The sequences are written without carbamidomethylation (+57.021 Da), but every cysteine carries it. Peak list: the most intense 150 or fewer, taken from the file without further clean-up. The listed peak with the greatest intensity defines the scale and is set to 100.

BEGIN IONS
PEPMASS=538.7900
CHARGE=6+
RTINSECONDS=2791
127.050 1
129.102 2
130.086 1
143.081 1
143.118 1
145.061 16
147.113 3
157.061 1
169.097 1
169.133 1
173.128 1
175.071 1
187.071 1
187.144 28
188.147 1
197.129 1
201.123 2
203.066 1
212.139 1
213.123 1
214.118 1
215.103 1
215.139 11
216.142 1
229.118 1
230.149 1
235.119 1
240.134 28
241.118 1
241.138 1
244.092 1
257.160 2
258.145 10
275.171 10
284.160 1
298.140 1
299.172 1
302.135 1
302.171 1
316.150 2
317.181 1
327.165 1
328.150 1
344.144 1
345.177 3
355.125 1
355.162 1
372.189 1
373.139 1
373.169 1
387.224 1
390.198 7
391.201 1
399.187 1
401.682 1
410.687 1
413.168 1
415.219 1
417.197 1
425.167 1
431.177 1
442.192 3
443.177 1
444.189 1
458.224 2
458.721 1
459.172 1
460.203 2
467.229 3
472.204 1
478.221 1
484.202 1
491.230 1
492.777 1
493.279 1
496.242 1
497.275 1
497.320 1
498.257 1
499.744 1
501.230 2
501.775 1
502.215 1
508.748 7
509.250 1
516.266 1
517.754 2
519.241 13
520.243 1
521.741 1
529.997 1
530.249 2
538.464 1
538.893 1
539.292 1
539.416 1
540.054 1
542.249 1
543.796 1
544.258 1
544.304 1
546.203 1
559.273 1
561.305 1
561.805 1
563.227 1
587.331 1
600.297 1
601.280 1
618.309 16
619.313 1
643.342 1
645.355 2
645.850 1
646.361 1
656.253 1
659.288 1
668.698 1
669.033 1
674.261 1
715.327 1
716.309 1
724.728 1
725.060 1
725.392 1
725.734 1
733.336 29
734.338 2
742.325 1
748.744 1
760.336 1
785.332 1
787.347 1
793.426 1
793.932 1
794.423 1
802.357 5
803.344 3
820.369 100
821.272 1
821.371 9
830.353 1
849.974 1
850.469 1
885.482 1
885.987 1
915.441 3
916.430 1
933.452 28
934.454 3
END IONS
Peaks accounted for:
y1 147.113
y4 497.320
y9++ 492.777
y10++ 561.305
y12++ 645.355
y15++ 793.426
y16++ 849.974
y17++ 885.482
y19+++ 668.698
y21+++ 724.728
b7 643.342
y1-H2O 129.102
y1-NH3 130.086
b5-H2O 497.275
b5-NH3 498.257
y9++ isotope 493.279
y10++ isotope 561.805
y12++ isotope 645.850
y19+++ isotope 669.033
y21+++ isotope 725.060
y21+++ 2nd isotope 725.392
y15++ isotope 793.932
y16++ isotope 850.469
y17++ isotope 885.987
Putative peptide: QLSVSAGEAAAAPAPHALPAQPAHHAAAHPRPK
Chance of being right: 0.60

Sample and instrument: Sample: Trichoplusia ni. Conditions of this sample: strain: High Five cells; material: purified recombinant human UBR4/KCMF1/CALM1 complex with copurified insect proteins; extract: HisTrap affinity and size-exclusion purification. Proteins were proteolysed with trypsin. Tandem mass spectra were obtained on Orbitrap Exploris 480 by means of HCD fragmentation.